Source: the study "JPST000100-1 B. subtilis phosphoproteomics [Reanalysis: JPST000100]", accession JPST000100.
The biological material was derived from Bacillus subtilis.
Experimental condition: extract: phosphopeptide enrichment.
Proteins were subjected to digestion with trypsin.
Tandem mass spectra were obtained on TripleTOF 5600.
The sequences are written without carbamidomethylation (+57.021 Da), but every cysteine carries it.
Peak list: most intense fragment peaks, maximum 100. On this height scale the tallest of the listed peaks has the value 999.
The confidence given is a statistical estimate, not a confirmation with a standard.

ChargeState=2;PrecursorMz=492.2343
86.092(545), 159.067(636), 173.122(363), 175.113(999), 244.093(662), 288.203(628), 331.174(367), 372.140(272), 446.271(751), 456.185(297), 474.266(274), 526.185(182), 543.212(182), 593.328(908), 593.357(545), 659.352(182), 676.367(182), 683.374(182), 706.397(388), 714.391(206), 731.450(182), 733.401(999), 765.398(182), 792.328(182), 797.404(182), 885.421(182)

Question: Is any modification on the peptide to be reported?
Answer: Yes. What should be reported: oxidation on M4.

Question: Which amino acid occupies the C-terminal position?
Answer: R (arginine).

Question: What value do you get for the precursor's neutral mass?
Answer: The value is 982.454 Da, the product of (m/z − 1.00728) and 2.

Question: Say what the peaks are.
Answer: 288.20 (y2), 446.27 (y4), 797.40 (y7), 244.09 (b3), 733.40 (y7-CH4SO)

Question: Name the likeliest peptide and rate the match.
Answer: DAGM(+15.99)FGTLR
Chance of being right: 98%

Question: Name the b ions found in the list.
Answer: b3.

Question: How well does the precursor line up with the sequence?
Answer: theoretical_mz=492.2344; error=-0.2 ppm.

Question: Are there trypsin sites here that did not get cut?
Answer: It has none.